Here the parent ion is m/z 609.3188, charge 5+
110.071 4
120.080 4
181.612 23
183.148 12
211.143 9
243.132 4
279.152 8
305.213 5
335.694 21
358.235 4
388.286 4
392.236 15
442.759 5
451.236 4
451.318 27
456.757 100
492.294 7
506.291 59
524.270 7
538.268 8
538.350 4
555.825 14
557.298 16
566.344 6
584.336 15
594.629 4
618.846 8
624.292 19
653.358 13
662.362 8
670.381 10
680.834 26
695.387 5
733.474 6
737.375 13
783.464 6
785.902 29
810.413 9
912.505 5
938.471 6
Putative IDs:
  (tmtpro)-DHIIEVVGSSMPLIGDHQDEDK(tmtpro) | 99%
Formula: C119[13C]14H214N30[15N]4O44S
Monoisotopic mass: 3041.5625 Da
Error: -1.6 ppm
Matched intensity: 86%
Source protein: Synapsin-1 (SYN1, P17600)
Protein positions: 382-403
Residues whose order the peaks leave open: D1-H2, S9-M11, G15-D16
Identified fragments:
110.071 4 H immonium
120.080 4 ?
181.612 23 ?
183.148 12 internal PL-CO
211.143 9 internal PL
243.132 4 internal IE
279.152 8 b2++
305.213 5 cleaved tag
335.694 21 b3++
358.235 4 ?
388.286 4 ?
392.236 15 b4++
442.759 5 ?
451.236 4 ?
451.318 27 y1
456.757 100 b5++
492.294 7 ?
506.291 59 b6++
524.270 7 y11+++
538.268 8 y6++
538.350 4 ?
555.825 14 b7++
557.298 16 b2
566.344 6 y2
584.336 15 b8++
594.629 4 ?
618.846 8 b9-H2O++
624.292 19 y8++
653.358 13 ?
662.362 8 b10-H2O++
670.381 10 b3
680.834 26 y9++
695.387 5 y3
733.474 6 ?
737.375 13 y10++
783.464 6 b4
785.902 29 y11++
810.413 9 y4
912.505 5 b5
938.471 6 y5

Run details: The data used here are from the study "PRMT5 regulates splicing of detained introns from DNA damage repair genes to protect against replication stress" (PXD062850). Sampled organism(s): Homo sapiens. Recorded for this sample: material: Merkel cell carcinoma cells. Protease used: trypsin. Tandem mass spectra were obtained on Orbitrap Eclipse by means of HCD fragmentation.